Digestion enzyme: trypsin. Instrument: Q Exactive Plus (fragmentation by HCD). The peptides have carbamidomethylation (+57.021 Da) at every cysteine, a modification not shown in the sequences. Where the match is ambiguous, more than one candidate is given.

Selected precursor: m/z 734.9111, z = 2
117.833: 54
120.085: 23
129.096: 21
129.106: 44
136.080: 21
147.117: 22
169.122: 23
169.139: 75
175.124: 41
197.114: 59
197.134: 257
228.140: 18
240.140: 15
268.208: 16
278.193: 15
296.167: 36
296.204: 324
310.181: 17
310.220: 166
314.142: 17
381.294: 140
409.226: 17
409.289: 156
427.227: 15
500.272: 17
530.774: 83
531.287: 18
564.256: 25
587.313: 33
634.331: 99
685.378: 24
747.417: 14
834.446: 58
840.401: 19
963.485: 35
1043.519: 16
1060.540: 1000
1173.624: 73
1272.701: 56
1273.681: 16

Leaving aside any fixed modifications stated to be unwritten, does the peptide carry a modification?
Modifications to report: none.

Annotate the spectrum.
530.774 [y9 2+], 587.313 [y10 2+], 634.331 [y5], 685.378 [y12 2+], 747.417 [y6], 834.446 [y7], 963.485 [y8], 1043.519 [y9-NH3], 1060.540 [y9], 1173.624 [y10], 1272.701 [y11]

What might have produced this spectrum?
  VPVIPESIPAYQR: 99%

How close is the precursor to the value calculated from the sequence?
The calculated m/z comes out at 734.9116, for an error of -0.6 ppm.

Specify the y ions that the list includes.
y5, y6, y7, y8, y9, y10, y11 and y12.

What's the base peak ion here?
Identity of m/z 1060.540: y9 - the last 9 residues (PESIPAYQR), charge 1+.